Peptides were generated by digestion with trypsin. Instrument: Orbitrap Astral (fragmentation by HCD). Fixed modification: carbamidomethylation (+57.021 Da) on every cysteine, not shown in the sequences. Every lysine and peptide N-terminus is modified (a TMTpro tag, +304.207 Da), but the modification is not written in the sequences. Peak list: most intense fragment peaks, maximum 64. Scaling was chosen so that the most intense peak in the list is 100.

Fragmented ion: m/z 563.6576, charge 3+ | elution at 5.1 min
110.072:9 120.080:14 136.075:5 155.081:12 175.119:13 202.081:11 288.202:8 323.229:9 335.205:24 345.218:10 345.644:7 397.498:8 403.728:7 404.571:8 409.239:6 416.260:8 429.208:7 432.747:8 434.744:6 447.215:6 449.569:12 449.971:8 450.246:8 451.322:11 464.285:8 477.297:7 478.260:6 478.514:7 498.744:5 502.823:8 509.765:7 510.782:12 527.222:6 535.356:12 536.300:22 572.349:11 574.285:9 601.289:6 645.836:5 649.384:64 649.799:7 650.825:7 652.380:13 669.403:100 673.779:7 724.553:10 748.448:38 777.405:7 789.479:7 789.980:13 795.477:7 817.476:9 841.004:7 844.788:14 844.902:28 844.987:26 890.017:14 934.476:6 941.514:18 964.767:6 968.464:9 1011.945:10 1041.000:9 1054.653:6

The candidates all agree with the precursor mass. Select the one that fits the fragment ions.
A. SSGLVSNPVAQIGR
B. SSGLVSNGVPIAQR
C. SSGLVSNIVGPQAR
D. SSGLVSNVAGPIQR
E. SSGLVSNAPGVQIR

(E)

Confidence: 0.99
Annotation: internal PG at 155.081 | y1 at 175.119 | internal SN at 202.081 | y2 at 288.202 | y6(2+) at 335.205 | y3 at 416.260 | b3 at 536.300 | y5 at 572.349 | b4 at 649.384 | y6-NH3 at 652.380 | y6 at 669.403 | b5 at 748.448 | b6-H2O at 817.476 | precursor(2+) at 844.987 | y9 at 941.514